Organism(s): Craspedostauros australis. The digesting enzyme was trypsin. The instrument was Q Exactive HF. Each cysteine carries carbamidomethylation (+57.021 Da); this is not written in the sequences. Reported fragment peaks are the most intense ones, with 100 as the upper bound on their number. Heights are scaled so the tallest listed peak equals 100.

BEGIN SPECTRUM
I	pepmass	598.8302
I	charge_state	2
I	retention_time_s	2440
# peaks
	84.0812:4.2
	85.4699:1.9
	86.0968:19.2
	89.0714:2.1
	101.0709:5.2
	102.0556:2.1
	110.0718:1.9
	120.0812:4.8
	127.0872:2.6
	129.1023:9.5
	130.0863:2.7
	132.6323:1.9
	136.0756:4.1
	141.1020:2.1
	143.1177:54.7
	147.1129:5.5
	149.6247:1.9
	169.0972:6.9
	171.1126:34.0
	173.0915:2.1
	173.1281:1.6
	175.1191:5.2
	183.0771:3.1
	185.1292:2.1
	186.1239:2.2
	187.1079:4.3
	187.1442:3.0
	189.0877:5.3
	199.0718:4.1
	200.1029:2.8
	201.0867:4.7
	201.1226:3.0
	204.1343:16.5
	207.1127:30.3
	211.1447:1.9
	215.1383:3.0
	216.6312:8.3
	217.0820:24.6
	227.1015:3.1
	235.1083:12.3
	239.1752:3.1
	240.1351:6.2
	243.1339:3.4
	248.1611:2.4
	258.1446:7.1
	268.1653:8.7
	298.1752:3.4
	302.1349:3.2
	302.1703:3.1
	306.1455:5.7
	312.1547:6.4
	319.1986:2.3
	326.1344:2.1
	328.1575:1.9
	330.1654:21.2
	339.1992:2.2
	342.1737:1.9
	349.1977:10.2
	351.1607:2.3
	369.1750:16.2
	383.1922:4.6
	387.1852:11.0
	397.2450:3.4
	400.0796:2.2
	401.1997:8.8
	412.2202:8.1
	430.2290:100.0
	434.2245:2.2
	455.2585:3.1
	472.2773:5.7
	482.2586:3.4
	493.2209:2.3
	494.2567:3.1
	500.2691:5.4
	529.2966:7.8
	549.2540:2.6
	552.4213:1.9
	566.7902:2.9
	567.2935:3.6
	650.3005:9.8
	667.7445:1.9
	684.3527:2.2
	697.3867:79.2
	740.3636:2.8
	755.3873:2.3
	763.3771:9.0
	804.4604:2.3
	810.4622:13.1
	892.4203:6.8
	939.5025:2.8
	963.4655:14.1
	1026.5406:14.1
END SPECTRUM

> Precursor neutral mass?
A neutral mass of 1195.646 Da follows from (m/z − 1.00728) × 2.

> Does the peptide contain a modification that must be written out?
No, none to report.

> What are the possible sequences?
AVSELPAVPEGK
Estimated probability: 0.99
Other contenders: none

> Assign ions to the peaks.
- 430.2290: y4
- 697.3867: y7
- 143.1177: a2
- 171.1126: b2
- 217.0820: int. SE
- 330.1654: int. SEL
- 86.0968: Imm-L/I
- 204.1343: y2
- 369.1750: b4-H2O
- 1026.5406: y10
- 810.4622: y8
- 387.1852: b4
- 349.1977: y7++
- 129.1023: y1-H2O
- 268.1653: int. PAV
- 412.2202: y4-H2O
- 529.2966: y5
- 258.1446: b3
- 169.0972: int. PA
- 312.1547: int. SEL-H2O
- 240.1351: b3-H2O
- 472.2773: a5
- 147.1129: y1
- 500.2691: b5
- 189.0877: int. SE-CO
- 383.1922: int. VPEG
- 187.1079: y2-NH3
- 84.0812: Imm-K-NH3
- 199.0718: int. SE-H2O
- 482.2586: b5-H2O
- 243.1339: int. EL
- 494.2567: int. PAVPE
- 227.1015: int. PE
- 215.1383: int. EL-CO
- 939.5025: y9
- 130.0863: y1-NH3
- 186.1239: y2-H2O
- 102.0556: Imm-E
- 141.1020: int. PA-CO
- 211.1447: int. LP

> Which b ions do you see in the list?
b2, b3, b4 and b5.

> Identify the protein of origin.
Gfo/Idh/MocA-like oxidoreductase N-terminal domain-containing protein (CAUS1442_LOCUS9653, A0A7R9WWM5), residues 60 to 71 (shared; other genes: 1).